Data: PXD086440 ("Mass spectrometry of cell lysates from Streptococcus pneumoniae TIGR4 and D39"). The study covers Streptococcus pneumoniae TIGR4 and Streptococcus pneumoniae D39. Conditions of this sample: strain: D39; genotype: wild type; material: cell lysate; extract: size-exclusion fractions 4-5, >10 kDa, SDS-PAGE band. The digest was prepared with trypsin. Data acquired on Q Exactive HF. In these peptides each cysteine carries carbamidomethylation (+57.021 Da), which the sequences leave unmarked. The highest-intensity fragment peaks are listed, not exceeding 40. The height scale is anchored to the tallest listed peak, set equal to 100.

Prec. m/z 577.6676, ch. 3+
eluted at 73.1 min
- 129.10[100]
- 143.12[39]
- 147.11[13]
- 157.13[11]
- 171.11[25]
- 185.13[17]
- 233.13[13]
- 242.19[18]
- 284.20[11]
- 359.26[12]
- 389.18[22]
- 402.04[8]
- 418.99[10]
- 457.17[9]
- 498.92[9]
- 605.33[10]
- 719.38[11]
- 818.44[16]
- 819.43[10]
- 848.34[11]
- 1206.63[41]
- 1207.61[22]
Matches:
  VALLKPYQVNMDLVK	secure
Formula: C80H135N19O21S; Mass error: +0.5 ppm; Backbone bonds with an ion: 7 of 14; From protein: Ornithine carbamoyltransferase (arcB, Q04I25); Protein positions: 247-261; Organism: Streptococcus pneumoniae; Precursor neutral mass: 1729.981 Da; Order not shown by the fragments: V1-A2, L3-K5, P6-Q8, M11-D12, L13-V14
Peaks accounted for: {"y1-H2O": 129.10, "a2": 143.12, "y1": 147.11, "b2": 171.11, "y3": 359.26, "internal PYQ": 389.18, "y5": 605.33, "y6": 719.38, "y7": 818.44, "y10": 1206.63}